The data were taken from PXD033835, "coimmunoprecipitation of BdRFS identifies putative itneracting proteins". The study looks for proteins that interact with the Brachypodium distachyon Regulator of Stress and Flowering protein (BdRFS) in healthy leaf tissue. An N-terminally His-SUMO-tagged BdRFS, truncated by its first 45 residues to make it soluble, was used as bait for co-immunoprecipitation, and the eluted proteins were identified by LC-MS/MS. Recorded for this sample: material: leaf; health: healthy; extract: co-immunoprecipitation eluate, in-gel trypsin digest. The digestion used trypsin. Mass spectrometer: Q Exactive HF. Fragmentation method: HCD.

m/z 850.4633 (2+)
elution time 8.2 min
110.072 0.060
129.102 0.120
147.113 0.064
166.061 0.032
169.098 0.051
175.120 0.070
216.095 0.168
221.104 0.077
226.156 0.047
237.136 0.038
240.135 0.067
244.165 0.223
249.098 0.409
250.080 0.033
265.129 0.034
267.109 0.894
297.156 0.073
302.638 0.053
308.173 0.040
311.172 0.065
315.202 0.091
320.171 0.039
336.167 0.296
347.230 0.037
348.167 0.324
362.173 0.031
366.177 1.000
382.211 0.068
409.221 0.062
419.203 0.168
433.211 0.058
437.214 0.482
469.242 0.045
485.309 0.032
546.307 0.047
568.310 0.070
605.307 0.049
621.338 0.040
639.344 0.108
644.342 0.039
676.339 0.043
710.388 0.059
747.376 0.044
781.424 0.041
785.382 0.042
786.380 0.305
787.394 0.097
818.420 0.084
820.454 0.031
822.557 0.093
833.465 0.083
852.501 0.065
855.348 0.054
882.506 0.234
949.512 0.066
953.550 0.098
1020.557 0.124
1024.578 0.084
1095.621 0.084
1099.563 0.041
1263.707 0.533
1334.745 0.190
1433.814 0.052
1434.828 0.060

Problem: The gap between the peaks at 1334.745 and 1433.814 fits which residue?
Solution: Difference 99.069, in line with valine (V) (residue mass 99.068).

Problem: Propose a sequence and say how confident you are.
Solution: EHVAPAAAAPAQTAVAPK
How sure: almost certain
Could also be: -

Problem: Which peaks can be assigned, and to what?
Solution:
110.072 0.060 immonium H
129.102 0.120 y1-H2O
147.113 0.064 y1
166.061 0.032 n/a
169.098 0.051 int. AP
175.120 0.070 n/a
216.095 0.168 n/a
221.104 0.077 n/a
226.156 0.047 y2-H2O
237.136 0.038 int. HV
240.135 0.067 int. APA
244.165 0.223 y2
249.098 0.409 b2-H2O
250.080 0.033 n/a
265.129 0.034 n/a
267.109 0.894 b2
297.156 0.073 int. PAQ
302.638 0.053 n/a
308.173 0.040 int. HVA
311.172 0.065 int. APAA
315.202 0.091 y3
320.171 0.039 n/a
336.167 0.296 n/a
347.230 0.037 n/a
348.167 0.324 b3-H2O
362.173 0.031 n/a
366.177 1.000 b3
382.211 0.068 int. PAAAA
409.221 0.062 a4
419.203 0.168 b4-H2O
433.211 0.058 n/a
437.214 0.482 b4
469.242 0.045 int. PAQTA
485.309 0.032 y5
546.307 0.047 n/a
568.310 0.070 int. PAQTAV
605.307 0.049 b6
621.338 0.040 n/a
639.344 0.108 n/a
644.342 0.039 n/a
676.339 0.043 b7
710.388 0.059 n/a
747.376 0.044 b8
781.424 0.041 n/a
785.382 0.042 n/a
786.380 0.305 n/a
787.394 0.097 n/a
818.420 0.084 b9
820.454 0.031 n/a
822.557 0.093 n/a
833.465 0.083 n/a
852.501 0.065 n/a
855.348 0.054 n/a
882.506 0.234 y9
949.512 0.066 n/a
953.550 0.098 y10
1020.557 0.124 n/a
1024.578 0.084 y11
1095.621 0.084 y12
1099.563 0.041 n/a
1263.707 0.533 y14
1334.745 0.190 y15
1433.814 0.052 y16
1434.828 0.060 y16 isotope

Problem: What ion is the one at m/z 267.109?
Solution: m/z 267.109 is b2: the first 2 residues (EH), charge 1+.